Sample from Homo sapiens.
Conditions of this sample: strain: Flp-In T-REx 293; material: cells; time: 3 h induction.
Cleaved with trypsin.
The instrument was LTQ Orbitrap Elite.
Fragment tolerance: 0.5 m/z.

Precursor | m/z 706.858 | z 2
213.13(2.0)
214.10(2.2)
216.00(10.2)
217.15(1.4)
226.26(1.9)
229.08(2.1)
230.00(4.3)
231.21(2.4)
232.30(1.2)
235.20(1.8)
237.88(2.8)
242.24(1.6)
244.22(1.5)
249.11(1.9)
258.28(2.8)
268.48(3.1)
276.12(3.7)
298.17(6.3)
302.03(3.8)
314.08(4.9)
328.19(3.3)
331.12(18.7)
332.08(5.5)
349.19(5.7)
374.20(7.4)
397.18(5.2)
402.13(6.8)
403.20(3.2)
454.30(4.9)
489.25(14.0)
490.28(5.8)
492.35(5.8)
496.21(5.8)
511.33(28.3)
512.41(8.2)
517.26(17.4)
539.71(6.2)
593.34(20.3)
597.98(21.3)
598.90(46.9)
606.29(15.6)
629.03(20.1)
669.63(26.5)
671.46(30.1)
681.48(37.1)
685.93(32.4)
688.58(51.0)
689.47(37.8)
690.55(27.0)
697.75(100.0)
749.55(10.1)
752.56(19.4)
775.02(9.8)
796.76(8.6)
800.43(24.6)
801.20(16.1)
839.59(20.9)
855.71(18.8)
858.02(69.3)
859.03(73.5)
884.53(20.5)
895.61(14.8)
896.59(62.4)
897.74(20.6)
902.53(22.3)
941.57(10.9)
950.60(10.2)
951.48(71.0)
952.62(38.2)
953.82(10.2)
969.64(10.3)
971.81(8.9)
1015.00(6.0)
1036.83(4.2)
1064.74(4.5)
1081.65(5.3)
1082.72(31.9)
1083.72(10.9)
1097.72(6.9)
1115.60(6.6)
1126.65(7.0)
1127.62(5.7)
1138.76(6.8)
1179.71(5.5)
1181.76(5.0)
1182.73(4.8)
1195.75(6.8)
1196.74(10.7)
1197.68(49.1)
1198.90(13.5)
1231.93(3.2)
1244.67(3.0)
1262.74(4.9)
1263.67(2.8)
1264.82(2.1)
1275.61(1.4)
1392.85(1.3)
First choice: SQDWGSAGLGGVFK[Label:2H(4)]
Certainty: 0.99
Share of listed intensity explained: 37%
Backbone bonds with an ion: 10 of 13
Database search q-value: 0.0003
Precursor neutral mass: 1411.701 Da
Fragment ions:
mz,ion
298.17,y2
314.08,b3-NH3
331.12,b3
454.30,y4
489.25,a4
511.33,y5
512.41,y5 13C
517.26,b4
681.48,y7
697.75,parent-H2O++
752.56,y8
839.59,y9
884.53,b9-H2O
896.59,y10
897.74,y10 13C
902.53,b9
941.57,b10-H2O
1064.74,y11-H2O
1082.72,y11
1083.72,y11 13C
1115.60,b12
1179.71,y12-H2O
1197.68,y12
1244.67,b13-H2O
1262.74,b13
1263.67,b13 13C